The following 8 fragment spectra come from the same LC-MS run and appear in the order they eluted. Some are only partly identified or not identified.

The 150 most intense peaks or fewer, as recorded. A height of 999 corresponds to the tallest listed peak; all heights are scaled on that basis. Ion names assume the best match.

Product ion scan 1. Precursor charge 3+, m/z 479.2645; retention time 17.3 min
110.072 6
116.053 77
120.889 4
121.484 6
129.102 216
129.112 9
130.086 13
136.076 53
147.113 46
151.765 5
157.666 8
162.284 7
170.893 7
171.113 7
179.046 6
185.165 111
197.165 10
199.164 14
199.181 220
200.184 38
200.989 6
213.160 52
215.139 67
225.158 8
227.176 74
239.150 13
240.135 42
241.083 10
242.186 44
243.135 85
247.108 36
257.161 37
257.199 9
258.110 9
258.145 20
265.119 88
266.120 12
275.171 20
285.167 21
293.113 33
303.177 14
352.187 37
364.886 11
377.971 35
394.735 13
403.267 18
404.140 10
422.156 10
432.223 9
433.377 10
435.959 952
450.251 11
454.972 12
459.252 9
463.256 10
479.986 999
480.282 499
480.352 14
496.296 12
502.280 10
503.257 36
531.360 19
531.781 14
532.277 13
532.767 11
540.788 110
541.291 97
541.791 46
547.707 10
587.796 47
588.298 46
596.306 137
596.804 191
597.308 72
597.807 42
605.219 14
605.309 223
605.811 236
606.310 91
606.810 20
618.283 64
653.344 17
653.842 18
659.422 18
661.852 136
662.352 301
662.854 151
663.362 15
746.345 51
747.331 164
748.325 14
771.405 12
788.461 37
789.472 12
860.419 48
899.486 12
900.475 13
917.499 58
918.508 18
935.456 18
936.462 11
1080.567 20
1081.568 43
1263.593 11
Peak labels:
y1	147.11
y2	275.17
y3	403.27
y4	531.36
y5	659.42
y6	788.46
y6++	394.74
y7	917.50
y7++	459.25
y8	1080.57
y8++	540.79
y9++	605.31
y10++	661.85
b2	227.18
y1-H2O	129.10
y1-NH3	130.09
y2-H2O	257.16
y2-NH3	258.15
y7-H2O	899.49
y7-NH3	900.48
y7-H2O++	450.25
y8-H2O++	531.78
y9-H2O++	596.31
y9-NH3++	596.80
y10-NH3++	653.34
a2	199.18
internal EYE	422.16
imm. Y	136.08
a2 isotope	200.18
y8++ isotope	541.29
y8++ 2nd isotope	541.79
y9-NH3++ isotope	597.31
y9-NH3++ 2nd isotope	597.81
y9++ isotope	605.81
y9++ 2nd isotope	606.31
y9++ 3rd isotope	606.81
y10-NH3++ isotope	653.84
y7 isotope	918.51
Peptide: ILEYEEQKKQK (confident, 99%)

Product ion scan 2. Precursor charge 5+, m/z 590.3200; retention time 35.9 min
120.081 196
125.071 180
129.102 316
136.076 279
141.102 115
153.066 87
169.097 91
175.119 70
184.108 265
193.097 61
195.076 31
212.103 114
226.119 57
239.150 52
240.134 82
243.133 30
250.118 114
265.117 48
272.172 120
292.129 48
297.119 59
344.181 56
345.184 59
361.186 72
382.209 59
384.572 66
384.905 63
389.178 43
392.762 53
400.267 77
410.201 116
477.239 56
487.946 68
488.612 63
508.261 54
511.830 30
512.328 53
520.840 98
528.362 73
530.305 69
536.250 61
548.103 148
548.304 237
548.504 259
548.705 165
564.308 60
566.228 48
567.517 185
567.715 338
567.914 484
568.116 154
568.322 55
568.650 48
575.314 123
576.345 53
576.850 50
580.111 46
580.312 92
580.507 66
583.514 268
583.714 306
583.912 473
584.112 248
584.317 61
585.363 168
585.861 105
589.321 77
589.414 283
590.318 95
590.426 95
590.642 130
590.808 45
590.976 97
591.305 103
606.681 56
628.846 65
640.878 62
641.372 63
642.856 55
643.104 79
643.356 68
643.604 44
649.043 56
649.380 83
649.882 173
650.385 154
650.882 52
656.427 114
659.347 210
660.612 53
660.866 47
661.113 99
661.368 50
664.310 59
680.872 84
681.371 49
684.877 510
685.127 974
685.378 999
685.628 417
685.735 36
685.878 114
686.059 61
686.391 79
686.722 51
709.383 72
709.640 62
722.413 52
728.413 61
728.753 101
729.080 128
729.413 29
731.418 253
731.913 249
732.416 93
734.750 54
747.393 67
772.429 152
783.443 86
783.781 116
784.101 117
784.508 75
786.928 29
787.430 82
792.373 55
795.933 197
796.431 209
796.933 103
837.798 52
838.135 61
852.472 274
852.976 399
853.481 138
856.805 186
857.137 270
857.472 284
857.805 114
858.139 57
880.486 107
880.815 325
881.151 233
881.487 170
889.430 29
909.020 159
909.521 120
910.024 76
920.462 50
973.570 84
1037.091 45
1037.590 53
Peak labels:
y1	175.12
y2	272.17
y3	400.27
y4	528.36
y5	656.43
y6	784.51
y6++	392.76
y8++	520.84
y9++	585.36
y10++	649.88
y11++	731.42
y11+++	487.95
y12++	795.93
y13++	852.47
y14++	909.02
y15+++	649.04
y16++	1037.09
y18+++	783.44
y19+++	837.80
y20+++	856.81
y21+++	880.49
y22^5	548.10
y23^5	567.52
b2	212.10
y8-NH3++	512.33
y10-H2O++	640.88
y10-NH3++	641.37
y11-H2O++	722.41
y12-H2O++	786.93
y12-NH3++	787.43
b2-NH3	195.08
b3-NH3	292.13
a2	184.11
precursor^5	590.32
internal PAG	226.12
internal PAGYF	536.25
internal PAGYFQ	664.31
imm. F	120.08
imm. Y	136.08
y22^5 isotope	548.30
y22^5 2nd isotope	548.50
y22^5 3rd isotope	548.71
y23^5 isotope	567.72
y23^5 2nd isotope	567.91
y23^5 3rd isotope	568.12
y9++ isotope	585.86
y15+++ isotope	649.38
y10++ isotope	650.39
y10++ 2nd isotope	650.88
y18+++ isotope	783.78
y12++ isotope	796.43
y12++ 2nd isotope	796.93
y19+++ isotope	838.14
y13++ isotope	852.98
y13++ 2nd isotope	853.48
y20+++ isotope	857.14
y20+++ 2nd isotope	857.47
y20+++ 3rd isotope	857.81
y21+++ isotope	880.82
y21+++ 2nd isotope	881.15
y21+++ 3rd isotope	881.49
y14++ isotope	909.52
y14++ 2nd isotope	910.02
y16++ isotope	1037.59
Peptide: NPPAGYFQQKILEYEEQKKQKKPR (confident, 99%)

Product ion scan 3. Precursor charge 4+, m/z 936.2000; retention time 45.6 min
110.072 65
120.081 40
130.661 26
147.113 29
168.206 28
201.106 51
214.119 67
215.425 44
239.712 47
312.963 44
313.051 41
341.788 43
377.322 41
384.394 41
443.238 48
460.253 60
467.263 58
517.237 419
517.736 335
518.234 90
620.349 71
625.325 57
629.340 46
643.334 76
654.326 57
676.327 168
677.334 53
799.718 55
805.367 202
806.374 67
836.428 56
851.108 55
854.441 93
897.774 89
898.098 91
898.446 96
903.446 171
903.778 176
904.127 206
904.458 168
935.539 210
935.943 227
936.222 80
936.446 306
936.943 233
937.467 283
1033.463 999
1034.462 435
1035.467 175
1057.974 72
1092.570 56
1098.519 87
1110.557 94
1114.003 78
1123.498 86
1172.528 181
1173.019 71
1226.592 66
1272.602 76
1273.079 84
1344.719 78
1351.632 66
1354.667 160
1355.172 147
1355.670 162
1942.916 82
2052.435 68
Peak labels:
y1	147.11
y4	460.25
y6	676.33
y7	805.37
y9	1033.46
y9++	517.24
y18++	1057.97
b2	214.12
b6	620.35
b8	854.44
b13++	643.33
b25++	1354.67
b25+++	903.45
b11-NH3	1110.56
precursor++++	935.94
imm. H	110.07
imm. F	120.08
y9++ isotope	517.74
y9++ 2nd isotope	518.23
y6 isotope	677.33
y7 isotope	806.37
b25+++ isotope	903.78
y9 isotope	1034.46
y9 2nd isotope	1035.47
b25++ isotope	1355.17
b25++ 2nd isotope	1355.67
Peptide: VNVHGIFSVSSASLVEVHKSEENEEPMETDQNAK picked at isotope +1 (fairly confident, 90%)

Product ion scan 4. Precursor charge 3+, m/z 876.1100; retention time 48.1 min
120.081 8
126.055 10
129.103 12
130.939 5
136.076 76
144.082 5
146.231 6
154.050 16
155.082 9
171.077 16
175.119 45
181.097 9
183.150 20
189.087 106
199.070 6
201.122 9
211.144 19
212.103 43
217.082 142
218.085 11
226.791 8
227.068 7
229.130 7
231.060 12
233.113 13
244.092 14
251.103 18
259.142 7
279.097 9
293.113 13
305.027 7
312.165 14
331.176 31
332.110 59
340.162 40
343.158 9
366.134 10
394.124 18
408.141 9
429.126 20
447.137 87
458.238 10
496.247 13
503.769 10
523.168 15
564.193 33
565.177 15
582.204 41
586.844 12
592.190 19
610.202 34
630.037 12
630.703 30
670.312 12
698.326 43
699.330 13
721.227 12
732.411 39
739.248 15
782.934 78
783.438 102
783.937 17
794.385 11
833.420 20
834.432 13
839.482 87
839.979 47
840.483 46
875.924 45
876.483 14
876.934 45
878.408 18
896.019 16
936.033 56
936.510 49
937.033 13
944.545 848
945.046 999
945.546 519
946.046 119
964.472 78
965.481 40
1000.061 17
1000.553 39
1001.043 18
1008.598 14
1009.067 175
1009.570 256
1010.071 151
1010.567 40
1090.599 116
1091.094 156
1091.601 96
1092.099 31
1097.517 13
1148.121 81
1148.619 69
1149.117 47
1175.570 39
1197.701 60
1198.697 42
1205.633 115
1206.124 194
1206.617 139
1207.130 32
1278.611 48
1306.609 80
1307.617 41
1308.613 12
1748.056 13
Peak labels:
y1	175.12
y9++	586.84
y11++	732.41
y12++	782.93
y13++	839.48
y14++	896.02
y15++	944.55
y16++	1009.07
y17++	1090.60
y18++	1148.12
y19++	1205.63
b2	217.08
b3	332.11
b4	447.14
b5	610.20
b6	739.25
y8-NH3	1008.60
y15-NH3++	936.03
y16-H2O++	1000.06
y16-NH3++	1000.55
b2-H2O	199.07
b4-H2O	429.13
b5-H2O	592.19
b6-H2O	721.23
a2	189.09
a5	582.20
internal PI-CO	183.15
internal PI	211.14
internal DD	231.06
internal EN	244.09
internal DY-CO	251.10
internal DY	279.10
internal YE	293.11
internal DDY	394.12
internal DYE	408.14
internal EDDY	523.17
imm. F	120.08
imm. Y	136.08
b2 isotope	218.09
y12++ isotope	783.44
y12++ 2nd isotope	783.94
y13++ isotope	839.98
y13++ 2nd isotope	840.48
y15++ isotope	945.05
y15++ 2nd isotope	945.55
y15++ 3rd isotope	946.05
y16++ isotope	1009.57
y16++ 2nd isotope	1010.07
y16++ 3rd isotope	1010.57
y17++ isotope	1091.09
y17++ 2nd isotope	1091.60
y17++ 3rd isotope	1092.10
y18++ isotope	1148.62
y18++ 2nd isotope	1149.12
Peptide: SEDDYEPIITYQFPKRENLLR (confident, 99%)

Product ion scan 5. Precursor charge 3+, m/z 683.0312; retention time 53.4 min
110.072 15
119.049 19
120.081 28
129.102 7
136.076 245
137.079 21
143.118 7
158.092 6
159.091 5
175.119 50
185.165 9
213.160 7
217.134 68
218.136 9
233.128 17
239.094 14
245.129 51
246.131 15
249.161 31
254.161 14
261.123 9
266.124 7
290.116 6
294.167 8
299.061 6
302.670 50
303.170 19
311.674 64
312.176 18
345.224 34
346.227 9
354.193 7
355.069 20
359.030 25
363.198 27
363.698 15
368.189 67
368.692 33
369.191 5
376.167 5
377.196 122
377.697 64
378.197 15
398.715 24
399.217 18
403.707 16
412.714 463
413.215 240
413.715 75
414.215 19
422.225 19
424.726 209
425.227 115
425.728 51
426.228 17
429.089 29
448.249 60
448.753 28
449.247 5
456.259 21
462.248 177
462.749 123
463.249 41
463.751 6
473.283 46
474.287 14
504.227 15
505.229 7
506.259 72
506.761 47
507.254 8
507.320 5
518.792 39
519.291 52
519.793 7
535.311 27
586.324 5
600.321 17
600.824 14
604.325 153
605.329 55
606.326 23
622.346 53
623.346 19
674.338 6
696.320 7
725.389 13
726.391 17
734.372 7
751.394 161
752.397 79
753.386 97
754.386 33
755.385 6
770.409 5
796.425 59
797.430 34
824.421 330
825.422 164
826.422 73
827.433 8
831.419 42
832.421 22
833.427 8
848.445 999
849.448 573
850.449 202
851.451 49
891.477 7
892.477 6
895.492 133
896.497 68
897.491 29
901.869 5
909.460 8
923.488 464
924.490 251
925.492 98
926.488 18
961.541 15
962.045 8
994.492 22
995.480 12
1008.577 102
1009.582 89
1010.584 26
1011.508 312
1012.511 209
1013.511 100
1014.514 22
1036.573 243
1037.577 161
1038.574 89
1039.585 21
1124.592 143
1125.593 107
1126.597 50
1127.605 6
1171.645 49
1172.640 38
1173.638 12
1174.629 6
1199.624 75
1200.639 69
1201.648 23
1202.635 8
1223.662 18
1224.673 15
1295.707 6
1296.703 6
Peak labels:
y1	175.12
y3	345.22
y4	473.28
y5	604.33
y6	751.39
y7	848.45
y7++	424.73
y8	1011.51
y8++	506.26
y9	1124.59
y10	1223.66
b2	294.17
b3	422.23
b4	535.31
b5	622.35
b5++	311.67
b6	753.39
b6++	377.20
b7	824.42
b7++	412.71
b8	923.49
b8++	462.25
b9	1036.57
b9++	518.79
b10++	600.32
y1-NH3	158.09
y4-NH3	456.26
y6-NH3	734.37
y7-NH3	831.42
b6-H2O++	368.19
b7-H2O++	403.71
a6	725.39
a7	796.43
a8	895.49
a9	1008.58
internal VI-CO	185.17
internal VI	213.16
internal PF-CO	217.13
internal YP-CO	233.13
internal PF	245.13
internal YP	261.12
internal HQ	266.12
internal SMA	290.12
internal PFM	376.17
internal PFMQ	504.23
internal PFMQGL	674.34
imm. H	110.07
imm. F	120.08
imm. Y	136.08
imm. Y isotope	137.08
internal PF-CO isotope	218.14
internal PF isotope	246.13
b5++ isotope	312.18
y3 isotope	346.23
b6-H2O++ isotope	368.69
b6-H2O++ 2nd isotope	369.19
b6++ isotope	377.70
b6++ 2nd isotope	378.20
b7++ isotope	413.22
b7++ 2nd isotope	413.72
b7++ 3rd isotope	414.22
y7++ isotope	425.23
y7++ 2nd isotope	425.73
y7++ 3rd isotope	426.23
b8++ isotope	462.75
b8++ 2nd isotope	463.25
b8++ 3rd isotope	463.75
y4 isotope	474.29
internal PFMQ isotope	505.23
y8++ isotope	506.76
b10++ isotope	600.82
y5 isotope	605.33
b5 isotope	623.35
y6 isotope	752.40
b6 isotope	754.39
b6 2nd isotope	755.39
a7 isotope	797.43
b7 isotope	825.42
b7 2nd isotope	826.42
b7 3rd isotope	827.43
y7-NH3 isotope	832.42
y7-NH3 2nd isotope	833.43
y7 isotope	849.45
y7 2nd isotope	850.45
y7 3rd isotope	851.45
a8 isotope	896.50
b8 isotope	924.49
b8 2nd isotope	925.49
b8 3rd isotope	926.49
a9 isotope	1009.58
a9 2nd isotope	1010.58
y8 isotope	1012.51
y8 2nd isotope	1013.51
y8 3rd isotope	1014.51
b9 isotope	1037.58
b9 2nd isotope	1038.57
b9 3rd isotope	1039.59
y9 isotope	1125.59
y9 2nd isotope	1126.60
y9 3rd isotope	1127.61
y10 isotope	1224.67
Peptide: RHQISMAVIYPFMQGLR (confident, 99%)

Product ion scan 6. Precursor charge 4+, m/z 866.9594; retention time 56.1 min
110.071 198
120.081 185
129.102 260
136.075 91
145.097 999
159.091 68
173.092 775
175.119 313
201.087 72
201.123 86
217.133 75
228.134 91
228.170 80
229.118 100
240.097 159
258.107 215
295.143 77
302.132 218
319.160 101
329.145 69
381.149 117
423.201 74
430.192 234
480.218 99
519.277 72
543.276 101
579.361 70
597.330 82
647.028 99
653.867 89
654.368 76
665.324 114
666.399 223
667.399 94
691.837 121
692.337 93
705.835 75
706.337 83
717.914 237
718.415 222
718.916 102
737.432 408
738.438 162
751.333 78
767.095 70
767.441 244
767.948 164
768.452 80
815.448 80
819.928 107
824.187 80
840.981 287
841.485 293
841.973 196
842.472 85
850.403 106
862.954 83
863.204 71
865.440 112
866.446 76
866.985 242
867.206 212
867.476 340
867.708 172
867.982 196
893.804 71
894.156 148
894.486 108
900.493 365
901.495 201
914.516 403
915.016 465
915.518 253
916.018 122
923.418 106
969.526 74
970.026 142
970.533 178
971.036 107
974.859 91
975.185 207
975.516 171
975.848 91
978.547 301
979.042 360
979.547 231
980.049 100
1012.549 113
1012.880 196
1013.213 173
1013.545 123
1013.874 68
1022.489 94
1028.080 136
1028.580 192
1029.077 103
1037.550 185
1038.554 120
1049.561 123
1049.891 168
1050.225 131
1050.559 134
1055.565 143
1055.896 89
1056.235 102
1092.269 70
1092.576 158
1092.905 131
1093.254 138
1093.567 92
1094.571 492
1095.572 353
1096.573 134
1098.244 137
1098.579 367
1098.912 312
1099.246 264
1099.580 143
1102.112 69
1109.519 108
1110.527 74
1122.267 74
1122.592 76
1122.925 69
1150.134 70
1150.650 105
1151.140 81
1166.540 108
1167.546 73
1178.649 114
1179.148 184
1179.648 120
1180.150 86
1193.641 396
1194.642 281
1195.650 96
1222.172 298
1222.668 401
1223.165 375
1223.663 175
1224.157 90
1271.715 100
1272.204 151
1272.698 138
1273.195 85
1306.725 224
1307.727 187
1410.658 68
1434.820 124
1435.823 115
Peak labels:
y1	175.12
y4	579.36
y5	666.40
y6	737.43
y7	900.49
y8	1037.55
y8++	519.28
y9	1094.57
y10	1193.64
y10++	597.33
y11	1306.73
y11++	653.87
y12	1434.82
y12++	717.91
y13++	767.44
y14++	840.98
y15++	914.52
y16++	978.55
y17++	1028.08
y19++	1150.13
y19+++	767.10
y20++	1178.65
y21++	1222.17
y25+++	974.86
y26+++	1012.55
y28+++	1098.24
b2	173.09
b3	302.13
b4	430.19
b5	543.28
b8	923.42
b9	1022.49
b10	1109.52
b11	1166.54
b13	1410.66
b13++	705.84
y16-NH3++	970.03
a2	145.10
internal AE	201.09
internal IN	228.13
internal VK	228.17
internal EQ-H2O	240.10
internal EQ	258.11
internal FF	295.14
internal AEQ	329.15
internal NEH	381.15
internal QFF	423.20
internal NEHV	480.22
imm. H	110.07
imm. F	120.08
imm. Y	136.08
y11++ isotope	654.37
y5 isotope	667.40
b13++ isotope	706.34
y12++ isotope	718.42
y12++ 2nd isotope	718.92
y6 isotope	738.44
y13++ isotope	767.95
y13++ 2nd isotope	768.45
y14++ isotope	841.49
y7 isotope	901.50
y15++ isotope	915.02
y15++ 2nd isotope	915.52
y15++ 3rd isotope	916.02
y16-NH3++ isotope	970.53
y16-NH3++ 2nd isotope	971.04
y25+++ isotope	975.19
y25+++ 2nd isotope	975.52
y25+++ 3rd isotope	975.85
y16++ isotope	979.04
y16++ 2nd isotope	979.55
y16++ 3rd isotope	980.05
y26+++ isotope	1012.88
y26+++ 2nd isotope	1013.21
y26+++ 3rd isotope	1013.55
y17++ isotope	1028.58
y17++ 2nd isotope	1029.08
y8 isotope	1038.55
y9 isotope	1095.57
y9 2nd isotope	1096.57
y28+++ isotope	1098.58
y28+++ 2nd isotope	1098.91
y28+++ 3rd isotope	1099.25
b10 isotope	1110.53
b11 isotope	1167.55
y20++ isotope	1179.15
y20++ 2nd isotope	1179.65
y20++ 3rd isotope	1180.15
y10 isotope	1194.64
y10 2nd isotope	1195.65
y21++ isotope	1222.67
y21++ 2nd isotope	1223.17
y21++ 3rd isotope	1223.66
y11 isotope	1307.73
y12 isotope	1435.82
Peptide: TAEQINEHVSGPFVQFFVKIVGHYASYIKR (confident, 99%)

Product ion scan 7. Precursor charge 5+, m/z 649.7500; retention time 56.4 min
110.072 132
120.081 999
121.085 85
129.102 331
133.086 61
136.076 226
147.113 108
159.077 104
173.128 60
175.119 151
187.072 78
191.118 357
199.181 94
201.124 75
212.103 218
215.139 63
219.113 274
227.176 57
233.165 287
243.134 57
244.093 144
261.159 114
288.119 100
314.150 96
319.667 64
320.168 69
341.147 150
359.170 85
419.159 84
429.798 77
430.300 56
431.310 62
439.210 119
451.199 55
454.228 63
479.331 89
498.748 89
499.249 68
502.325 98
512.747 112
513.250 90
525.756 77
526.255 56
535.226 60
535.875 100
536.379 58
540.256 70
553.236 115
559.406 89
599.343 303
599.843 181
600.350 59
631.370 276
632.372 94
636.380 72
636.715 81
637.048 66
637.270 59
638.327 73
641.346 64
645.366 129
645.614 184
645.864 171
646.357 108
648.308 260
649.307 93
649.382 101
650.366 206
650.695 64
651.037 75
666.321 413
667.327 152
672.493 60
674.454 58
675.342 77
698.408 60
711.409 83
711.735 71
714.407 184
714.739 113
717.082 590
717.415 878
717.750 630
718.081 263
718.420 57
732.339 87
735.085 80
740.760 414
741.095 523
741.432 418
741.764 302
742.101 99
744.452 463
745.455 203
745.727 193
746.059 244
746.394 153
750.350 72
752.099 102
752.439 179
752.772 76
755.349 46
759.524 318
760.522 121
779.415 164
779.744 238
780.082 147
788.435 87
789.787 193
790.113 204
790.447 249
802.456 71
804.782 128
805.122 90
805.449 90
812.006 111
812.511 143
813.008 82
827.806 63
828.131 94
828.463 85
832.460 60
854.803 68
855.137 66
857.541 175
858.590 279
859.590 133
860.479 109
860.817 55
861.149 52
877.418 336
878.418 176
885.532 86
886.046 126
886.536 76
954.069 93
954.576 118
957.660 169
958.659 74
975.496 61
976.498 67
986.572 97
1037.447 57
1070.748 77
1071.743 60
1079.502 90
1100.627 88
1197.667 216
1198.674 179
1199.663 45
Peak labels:
y1	175.12
y3	431.31
y4	559.41
y5	672.49
y6	759.52
y7	858.59
y7++	429.80
y8	957.66
y8++	479.33
y9	1070.75
y9++	535.88
y13++	812.01
y14++	885.53
y15++	954.07
y15+++	636.38
y17+++	698.41
y18+++	717.42
y22+++	860.48
b5	553.24
b6	666.32
b8	877.42
b8++	439.21
b9++	512.75
b5-H2O	535.23
b19-NH3++	1079.50
a6	638.33
internal GGQ[+0.9840]	244.09
internal PNF	359.17
imm. H	110.07
imm. F	120.08
imm. Y	136.08
imm. F isotope	121.09
y7++ isotope	430.30
b9++ isotope	513.25
y9++ isotope	536.38
y15+++ isotope	636.72
y15+++ 2nd isotope	637.05
b6 isotope	667.33
y18+++ isotope	717.75
y18+++ 2nd isotope	718.08
y18+++ 3rd isotope	718.42
y6 isotope	760.52
y13++ isotope	812.51
y13++ 2nd isotope	813.01
y7 isotope	859.59
y22+++ isotope	860.82
y22+++ 2nd isotope	861.15
b8 isotope	878.42
y15++ isotope	954.58
y8 isotope	958.66
y9 isotope	1071.74
Peptide: AQEHSLPNFAGGQ[+0.9840]HFFEYLLVVSLKKKR (leaning, 70%); or AQEHSLPNFAGGQHFFEYLLVVSLKKKR picked at isotope +1 (doubtful, 25%)
A deamidated peptide is hard to tell from a heavier isotope of the unmodified one.

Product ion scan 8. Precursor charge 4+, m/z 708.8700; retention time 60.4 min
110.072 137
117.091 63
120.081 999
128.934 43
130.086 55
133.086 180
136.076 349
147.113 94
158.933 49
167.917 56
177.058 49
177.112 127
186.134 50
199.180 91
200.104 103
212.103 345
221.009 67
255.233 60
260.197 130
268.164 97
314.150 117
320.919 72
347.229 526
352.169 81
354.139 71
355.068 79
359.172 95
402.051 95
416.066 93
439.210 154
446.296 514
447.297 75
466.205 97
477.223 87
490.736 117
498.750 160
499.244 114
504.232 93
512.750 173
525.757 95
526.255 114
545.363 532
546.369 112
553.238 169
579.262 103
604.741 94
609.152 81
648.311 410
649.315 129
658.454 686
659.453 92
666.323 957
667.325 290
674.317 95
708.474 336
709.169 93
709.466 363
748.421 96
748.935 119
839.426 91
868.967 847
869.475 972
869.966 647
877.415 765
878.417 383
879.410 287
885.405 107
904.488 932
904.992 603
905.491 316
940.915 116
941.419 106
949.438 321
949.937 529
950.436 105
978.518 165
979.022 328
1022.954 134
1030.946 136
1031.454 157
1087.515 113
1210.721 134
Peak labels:
y1	147.11
y2	260.20
y3	347.23
y4	446.30
y5	545.36
y6	658.45
y10	1210.72
y15++	868.97
y16++	904.49
b2	200.10
b4	466.21
b5	553.24
b6	666.32
b8	877.42
b8++	439.21
b9++	512.75
b17++	949.44
b18++	1030.95
b19++	1087.52
y1-NH3	130.09
b6-H2O	648.31
b9-NH3++	504.23
b17-NH3++	940.92
internal PN	212.10
internal EHS	354.14
internal PNF	359.17
imm. H	110.07
imm. F	120.08
imm. Y	136.08
y4 isotope	447.30
y5 isotope	546.37
b6-H2O isotope	649.32
y6 isotope	659.45
b6 isotope	667.33
y15++ isotope	869.48
b8 isotope	878.42
y16++ isotope	904.99
y16++ 2nd isotope	905.49
b17-NH3++ isotope	941.42
b17++ isotope	949.94
b17++ 2nd isotope	950.44
b18++ isotope	1031.45
Peptide: AQEHSLPNFAGGQHFFEYLLVVSLK picked at isotope +1 (fairly confident, 90%)

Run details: This one is from Homo sapiens. Enzyme: trypsin. Frag. method: HCD.